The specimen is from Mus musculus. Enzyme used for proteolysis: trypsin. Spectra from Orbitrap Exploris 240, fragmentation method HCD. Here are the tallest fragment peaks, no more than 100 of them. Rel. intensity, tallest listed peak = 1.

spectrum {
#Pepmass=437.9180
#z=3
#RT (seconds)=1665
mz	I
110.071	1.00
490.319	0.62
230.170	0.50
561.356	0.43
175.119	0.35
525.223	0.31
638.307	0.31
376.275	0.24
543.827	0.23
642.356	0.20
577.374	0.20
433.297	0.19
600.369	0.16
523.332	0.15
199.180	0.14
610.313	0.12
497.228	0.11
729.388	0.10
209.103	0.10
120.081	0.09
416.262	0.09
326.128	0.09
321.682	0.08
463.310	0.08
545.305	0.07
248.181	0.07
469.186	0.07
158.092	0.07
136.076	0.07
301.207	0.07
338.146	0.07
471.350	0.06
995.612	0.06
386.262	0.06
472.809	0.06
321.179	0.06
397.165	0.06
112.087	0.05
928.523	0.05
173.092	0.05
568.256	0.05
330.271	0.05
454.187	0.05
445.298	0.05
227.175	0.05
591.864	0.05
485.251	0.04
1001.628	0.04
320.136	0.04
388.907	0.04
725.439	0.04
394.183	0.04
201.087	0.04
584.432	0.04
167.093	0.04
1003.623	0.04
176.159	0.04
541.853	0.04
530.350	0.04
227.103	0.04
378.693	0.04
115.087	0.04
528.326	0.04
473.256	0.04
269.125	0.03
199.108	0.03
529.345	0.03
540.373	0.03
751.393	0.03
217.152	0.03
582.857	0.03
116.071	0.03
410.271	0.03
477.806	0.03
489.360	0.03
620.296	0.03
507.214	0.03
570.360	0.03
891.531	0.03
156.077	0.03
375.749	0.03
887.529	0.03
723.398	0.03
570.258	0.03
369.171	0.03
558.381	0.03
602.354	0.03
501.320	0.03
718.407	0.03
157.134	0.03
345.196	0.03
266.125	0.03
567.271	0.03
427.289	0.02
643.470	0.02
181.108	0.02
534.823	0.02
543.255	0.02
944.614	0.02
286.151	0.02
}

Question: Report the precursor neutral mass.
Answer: Applying (m/z − 1.00728) × 3 yields 1310.732 Da.

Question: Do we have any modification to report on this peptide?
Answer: Yes, the following: a TMT 6/10/11-plex tag on K12.

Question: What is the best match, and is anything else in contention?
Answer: MGHAGAIIAGGK(+229.16) (prob. 99%)

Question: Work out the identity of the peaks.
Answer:
376.275,y1
433.297,y2
217.152,y2++
490.319,y3
561.356,y4
326.128,b3
397.165,b4
454.187,b5
525.223,b6
638.307,b7
751.393,b8
507.214,b6-H2O
620.296,b7-H2O
369.171,a4
497.228,a6
610.313,a7
723.398,a8
266.125,internal GHA
110.071,H immonium
230.170,whole tag

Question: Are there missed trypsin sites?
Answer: No missed cleavages.

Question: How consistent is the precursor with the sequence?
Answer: The m/z should be 437.9183 in theory, so the error is -0.8 ppm.

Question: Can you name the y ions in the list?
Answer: y1, y2, y3 and y4.